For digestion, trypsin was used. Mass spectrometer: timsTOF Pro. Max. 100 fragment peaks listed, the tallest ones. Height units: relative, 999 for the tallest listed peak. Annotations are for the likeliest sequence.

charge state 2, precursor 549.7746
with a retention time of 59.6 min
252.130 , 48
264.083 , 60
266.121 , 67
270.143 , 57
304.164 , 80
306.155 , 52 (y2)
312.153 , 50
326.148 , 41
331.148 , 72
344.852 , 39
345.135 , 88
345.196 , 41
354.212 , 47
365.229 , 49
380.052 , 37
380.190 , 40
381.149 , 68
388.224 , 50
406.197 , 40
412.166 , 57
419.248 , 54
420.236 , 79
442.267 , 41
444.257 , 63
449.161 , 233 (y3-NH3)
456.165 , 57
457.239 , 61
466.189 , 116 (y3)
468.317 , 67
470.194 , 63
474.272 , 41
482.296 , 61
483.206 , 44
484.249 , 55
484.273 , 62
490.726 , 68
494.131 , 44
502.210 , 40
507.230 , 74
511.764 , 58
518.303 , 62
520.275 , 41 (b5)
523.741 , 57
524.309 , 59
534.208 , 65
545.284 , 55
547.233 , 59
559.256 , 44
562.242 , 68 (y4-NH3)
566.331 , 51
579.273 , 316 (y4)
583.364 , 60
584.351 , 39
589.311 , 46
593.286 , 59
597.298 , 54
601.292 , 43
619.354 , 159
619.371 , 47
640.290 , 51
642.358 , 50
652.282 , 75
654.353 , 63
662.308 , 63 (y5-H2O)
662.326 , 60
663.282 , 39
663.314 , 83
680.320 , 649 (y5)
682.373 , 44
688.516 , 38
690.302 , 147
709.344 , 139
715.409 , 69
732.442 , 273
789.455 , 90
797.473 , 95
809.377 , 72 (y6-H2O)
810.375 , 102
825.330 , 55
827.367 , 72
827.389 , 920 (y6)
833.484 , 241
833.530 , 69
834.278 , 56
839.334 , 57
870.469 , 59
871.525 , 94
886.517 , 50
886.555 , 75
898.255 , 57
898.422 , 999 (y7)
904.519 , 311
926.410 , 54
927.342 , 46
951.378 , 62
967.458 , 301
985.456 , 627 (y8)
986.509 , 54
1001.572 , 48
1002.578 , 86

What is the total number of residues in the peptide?
It contains 9 residues.

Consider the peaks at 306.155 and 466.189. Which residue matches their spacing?
The gap is 160.034, which matches cysteine (C) with carbamidomethylation, residue mass 160.031.

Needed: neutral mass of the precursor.
The m/z less the proton mass (1.00728), all multiplied by 2, is 1097.535 Da.

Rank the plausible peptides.
LSAFTLC[Carbamidomethyl]MR 99%